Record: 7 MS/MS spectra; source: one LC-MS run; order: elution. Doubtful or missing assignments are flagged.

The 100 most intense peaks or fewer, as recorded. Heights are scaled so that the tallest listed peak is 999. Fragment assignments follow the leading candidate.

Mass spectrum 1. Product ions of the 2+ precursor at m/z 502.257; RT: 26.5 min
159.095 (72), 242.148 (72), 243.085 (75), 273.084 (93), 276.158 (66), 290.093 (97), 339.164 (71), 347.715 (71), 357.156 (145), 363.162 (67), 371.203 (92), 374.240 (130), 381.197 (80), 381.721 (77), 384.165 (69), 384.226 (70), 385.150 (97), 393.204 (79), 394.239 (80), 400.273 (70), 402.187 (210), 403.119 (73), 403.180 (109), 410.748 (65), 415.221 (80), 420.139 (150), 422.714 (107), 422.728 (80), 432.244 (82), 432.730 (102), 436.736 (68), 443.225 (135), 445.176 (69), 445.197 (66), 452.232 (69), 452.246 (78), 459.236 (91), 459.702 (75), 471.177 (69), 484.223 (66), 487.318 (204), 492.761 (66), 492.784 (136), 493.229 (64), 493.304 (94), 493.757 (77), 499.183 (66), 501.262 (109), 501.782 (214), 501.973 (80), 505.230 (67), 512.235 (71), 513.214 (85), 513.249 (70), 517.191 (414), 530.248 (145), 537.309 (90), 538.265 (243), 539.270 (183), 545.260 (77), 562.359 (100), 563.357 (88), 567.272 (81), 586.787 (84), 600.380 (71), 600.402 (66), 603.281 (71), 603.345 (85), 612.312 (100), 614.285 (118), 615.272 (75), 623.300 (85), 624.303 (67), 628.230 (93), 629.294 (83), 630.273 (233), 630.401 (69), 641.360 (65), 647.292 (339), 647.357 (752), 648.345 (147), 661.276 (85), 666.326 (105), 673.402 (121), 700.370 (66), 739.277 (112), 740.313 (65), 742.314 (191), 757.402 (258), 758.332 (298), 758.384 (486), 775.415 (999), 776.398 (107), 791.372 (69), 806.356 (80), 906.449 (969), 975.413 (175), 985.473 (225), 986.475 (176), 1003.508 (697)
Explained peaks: no assignments
Assignment: unknown

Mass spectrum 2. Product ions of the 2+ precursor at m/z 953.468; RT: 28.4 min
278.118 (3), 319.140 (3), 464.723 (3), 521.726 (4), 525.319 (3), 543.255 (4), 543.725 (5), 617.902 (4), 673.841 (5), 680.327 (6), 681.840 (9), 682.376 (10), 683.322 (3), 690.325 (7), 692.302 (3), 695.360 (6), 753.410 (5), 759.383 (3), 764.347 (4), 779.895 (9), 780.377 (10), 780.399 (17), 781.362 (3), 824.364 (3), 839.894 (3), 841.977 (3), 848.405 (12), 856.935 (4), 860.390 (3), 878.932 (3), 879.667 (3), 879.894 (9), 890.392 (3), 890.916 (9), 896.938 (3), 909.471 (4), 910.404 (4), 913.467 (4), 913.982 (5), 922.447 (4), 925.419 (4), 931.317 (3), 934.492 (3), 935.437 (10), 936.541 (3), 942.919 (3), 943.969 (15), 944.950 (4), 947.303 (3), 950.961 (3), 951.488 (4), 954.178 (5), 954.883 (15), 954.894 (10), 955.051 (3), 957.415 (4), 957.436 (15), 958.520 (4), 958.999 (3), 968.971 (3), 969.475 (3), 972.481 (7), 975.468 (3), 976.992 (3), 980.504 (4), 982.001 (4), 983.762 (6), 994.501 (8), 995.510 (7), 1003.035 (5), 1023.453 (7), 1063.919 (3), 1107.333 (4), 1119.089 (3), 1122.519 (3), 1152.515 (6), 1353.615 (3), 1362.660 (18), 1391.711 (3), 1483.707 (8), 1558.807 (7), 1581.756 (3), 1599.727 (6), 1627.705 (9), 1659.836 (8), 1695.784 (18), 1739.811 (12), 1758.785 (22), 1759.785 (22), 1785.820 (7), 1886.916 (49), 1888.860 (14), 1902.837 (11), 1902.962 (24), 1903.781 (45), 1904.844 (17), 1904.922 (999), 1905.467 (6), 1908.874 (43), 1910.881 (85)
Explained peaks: no assignments
Assignment: unidentified
Several fragments fit a peptide of similar m/z: MNTPVHTENQAGTYTLK, charge 2, m/z 952.96; its peaks: 682.376 -> y_6, 753.410 -> y_7, 781.362 -> b_7, 910.404 -> b_8, 995.510 -> y_9, 1152.515 -> b_10, 1362.660 -> y_12, 1659.836 -> y_15

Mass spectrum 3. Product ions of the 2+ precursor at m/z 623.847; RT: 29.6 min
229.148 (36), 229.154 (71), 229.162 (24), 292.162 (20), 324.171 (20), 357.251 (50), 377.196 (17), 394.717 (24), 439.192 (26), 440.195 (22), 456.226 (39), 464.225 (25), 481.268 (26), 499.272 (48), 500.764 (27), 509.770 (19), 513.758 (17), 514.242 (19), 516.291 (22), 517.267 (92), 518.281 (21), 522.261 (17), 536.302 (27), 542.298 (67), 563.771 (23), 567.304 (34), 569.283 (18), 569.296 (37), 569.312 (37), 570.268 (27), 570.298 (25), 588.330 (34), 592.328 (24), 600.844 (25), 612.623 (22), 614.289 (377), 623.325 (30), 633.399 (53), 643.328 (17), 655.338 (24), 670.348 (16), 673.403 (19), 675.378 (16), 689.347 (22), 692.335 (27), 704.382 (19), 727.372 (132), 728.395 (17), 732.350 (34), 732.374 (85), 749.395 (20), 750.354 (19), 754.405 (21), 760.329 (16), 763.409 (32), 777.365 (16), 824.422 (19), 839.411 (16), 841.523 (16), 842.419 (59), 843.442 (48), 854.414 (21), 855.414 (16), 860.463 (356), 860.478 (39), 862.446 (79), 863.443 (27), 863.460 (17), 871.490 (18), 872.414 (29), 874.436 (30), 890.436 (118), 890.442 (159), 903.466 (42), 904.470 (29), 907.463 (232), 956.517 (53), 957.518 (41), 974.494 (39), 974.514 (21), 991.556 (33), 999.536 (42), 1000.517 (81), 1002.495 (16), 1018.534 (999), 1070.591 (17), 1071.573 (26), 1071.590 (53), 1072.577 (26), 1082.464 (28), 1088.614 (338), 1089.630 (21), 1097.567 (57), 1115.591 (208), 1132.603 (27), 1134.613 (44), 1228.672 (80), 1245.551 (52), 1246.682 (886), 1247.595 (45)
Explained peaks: no assignments
Assignment: unidentified

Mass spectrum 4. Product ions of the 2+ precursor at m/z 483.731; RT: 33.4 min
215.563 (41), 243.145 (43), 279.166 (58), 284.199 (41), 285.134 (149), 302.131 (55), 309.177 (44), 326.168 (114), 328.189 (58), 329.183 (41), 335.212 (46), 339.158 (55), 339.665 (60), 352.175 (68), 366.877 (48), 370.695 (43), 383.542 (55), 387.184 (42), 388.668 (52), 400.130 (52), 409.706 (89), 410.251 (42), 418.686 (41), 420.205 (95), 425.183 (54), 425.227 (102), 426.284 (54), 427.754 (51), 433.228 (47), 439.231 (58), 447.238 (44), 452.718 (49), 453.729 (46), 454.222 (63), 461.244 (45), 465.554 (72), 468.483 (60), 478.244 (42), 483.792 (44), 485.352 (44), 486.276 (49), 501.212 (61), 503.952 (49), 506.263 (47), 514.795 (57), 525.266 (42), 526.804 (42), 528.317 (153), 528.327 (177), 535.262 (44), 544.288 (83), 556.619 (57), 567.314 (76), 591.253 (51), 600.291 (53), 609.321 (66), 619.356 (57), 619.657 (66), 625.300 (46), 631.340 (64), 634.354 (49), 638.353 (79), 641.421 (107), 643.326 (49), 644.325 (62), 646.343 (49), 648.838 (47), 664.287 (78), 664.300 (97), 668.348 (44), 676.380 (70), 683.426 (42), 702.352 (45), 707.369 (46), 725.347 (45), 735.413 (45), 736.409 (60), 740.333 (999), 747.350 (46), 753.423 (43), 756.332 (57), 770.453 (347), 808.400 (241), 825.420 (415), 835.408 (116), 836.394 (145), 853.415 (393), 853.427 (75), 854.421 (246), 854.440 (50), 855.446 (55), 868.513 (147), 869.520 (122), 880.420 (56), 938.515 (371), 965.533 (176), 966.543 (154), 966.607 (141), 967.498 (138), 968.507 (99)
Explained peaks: no assignments
Assignment: unidentified

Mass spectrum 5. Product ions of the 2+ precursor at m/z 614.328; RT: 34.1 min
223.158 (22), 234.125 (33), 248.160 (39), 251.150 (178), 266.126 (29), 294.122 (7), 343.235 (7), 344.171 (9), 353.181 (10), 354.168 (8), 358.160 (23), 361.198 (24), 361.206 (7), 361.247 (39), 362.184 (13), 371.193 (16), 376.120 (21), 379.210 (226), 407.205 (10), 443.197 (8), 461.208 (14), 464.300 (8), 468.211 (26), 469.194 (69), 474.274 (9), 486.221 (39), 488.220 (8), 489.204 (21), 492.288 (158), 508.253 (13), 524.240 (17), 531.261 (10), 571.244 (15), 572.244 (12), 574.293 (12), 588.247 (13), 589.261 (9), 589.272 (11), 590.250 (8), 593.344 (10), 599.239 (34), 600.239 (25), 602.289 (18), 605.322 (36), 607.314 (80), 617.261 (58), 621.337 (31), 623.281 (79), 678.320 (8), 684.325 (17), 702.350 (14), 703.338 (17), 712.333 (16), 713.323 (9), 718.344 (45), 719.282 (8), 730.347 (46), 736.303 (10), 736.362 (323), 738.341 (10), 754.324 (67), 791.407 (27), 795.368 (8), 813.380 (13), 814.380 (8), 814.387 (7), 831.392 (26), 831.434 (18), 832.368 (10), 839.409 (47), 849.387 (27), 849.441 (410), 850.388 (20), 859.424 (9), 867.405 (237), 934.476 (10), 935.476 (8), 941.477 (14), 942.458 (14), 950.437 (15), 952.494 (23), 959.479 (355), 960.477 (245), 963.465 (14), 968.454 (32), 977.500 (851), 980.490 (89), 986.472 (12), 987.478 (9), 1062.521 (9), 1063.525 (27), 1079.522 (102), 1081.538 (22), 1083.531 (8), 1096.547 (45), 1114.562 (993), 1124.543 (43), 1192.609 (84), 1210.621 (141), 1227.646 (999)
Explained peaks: no assignments
Assignment: none found

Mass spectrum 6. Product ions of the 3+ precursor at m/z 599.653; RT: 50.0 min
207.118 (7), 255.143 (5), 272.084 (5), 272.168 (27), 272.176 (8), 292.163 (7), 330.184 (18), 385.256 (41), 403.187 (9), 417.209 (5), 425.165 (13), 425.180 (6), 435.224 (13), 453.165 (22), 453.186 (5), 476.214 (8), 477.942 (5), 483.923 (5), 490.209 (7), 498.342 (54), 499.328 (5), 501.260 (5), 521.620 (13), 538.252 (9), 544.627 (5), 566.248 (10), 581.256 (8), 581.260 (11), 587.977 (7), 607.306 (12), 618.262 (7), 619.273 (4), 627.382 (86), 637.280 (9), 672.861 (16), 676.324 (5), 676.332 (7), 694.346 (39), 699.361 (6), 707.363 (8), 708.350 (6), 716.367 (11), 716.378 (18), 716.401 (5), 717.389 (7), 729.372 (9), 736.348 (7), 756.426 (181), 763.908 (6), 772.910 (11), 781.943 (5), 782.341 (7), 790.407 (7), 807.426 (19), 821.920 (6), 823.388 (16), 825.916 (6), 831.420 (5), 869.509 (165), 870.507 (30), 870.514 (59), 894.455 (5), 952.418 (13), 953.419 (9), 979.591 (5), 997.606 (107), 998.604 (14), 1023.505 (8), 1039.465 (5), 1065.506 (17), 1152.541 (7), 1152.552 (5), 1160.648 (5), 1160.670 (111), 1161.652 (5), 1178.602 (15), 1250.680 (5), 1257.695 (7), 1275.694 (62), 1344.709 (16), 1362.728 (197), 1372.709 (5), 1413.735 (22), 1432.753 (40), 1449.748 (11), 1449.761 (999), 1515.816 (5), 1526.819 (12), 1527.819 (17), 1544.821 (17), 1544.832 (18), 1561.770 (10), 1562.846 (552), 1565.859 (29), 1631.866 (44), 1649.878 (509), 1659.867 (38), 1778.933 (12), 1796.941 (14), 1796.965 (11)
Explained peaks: no assignments
Assignment: no reliable match

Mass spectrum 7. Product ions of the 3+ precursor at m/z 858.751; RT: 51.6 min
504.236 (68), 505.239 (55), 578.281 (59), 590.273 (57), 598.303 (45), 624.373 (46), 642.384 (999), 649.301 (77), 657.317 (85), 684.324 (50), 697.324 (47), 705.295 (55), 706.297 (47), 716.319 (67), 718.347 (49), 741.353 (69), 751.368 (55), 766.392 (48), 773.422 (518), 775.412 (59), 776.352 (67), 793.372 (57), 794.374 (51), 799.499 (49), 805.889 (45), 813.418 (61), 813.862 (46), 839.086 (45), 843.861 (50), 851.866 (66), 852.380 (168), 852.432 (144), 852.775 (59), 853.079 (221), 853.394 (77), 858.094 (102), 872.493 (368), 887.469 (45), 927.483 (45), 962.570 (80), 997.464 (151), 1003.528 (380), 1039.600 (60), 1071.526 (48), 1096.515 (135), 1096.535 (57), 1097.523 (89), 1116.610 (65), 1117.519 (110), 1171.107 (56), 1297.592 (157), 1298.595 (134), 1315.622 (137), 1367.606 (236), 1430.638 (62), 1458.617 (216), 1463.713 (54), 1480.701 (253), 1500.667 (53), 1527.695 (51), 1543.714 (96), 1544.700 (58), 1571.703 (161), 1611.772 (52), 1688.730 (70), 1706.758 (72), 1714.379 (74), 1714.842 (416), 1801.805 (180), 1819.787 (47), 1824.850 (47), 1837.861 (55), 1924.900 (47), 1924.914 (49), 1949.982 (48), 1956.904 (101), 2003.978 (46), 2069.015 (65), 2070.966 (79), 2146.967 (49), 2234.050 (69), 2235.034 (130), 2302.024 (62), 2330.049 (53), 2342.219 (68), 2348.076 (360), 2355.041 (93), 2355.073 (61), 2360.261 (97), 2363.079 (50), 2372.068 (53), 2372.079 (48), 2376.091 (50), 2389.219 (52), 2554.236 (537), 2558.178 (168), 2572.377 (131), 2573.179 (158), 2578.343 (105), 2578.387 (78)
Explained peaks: 505.239 -> internal FNDK, 624.373 -> y_6-H2O, 642.384 -> y_6, 773.422 -> y_7, 851.866 -> b_14++, 853.079 -> prec-NH3+++, 872.493 -> y_8, 997.464 -> b_8, 1003.528 -> y_9, 1096.535 -> b_9, 1116.610 -> y_10, 1458.617 -> b_12, 1543.714 -> a_13, 1571.703 -> b_13, 1801.805 -> b_15
Assignment: TFNDKYDIVSDC[Carbamidomethyl]IMVMPPTSIK
Match confidence: fairly confident
Modified residues: carbamidomethylation on C12
Monoisotopic mass: 2573.2216 Da
Bonds covered: 7 of 21
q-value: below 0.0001

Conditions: The origin of the sample is Chryseobacterium nematophagum. Experimental condition: material: culture supernatant (secreted proteins); time: overnight culture; extract: TCA precipitation. The digest was prepared with trypsin. Tandem mass spectra were obtained on timsTOF HT.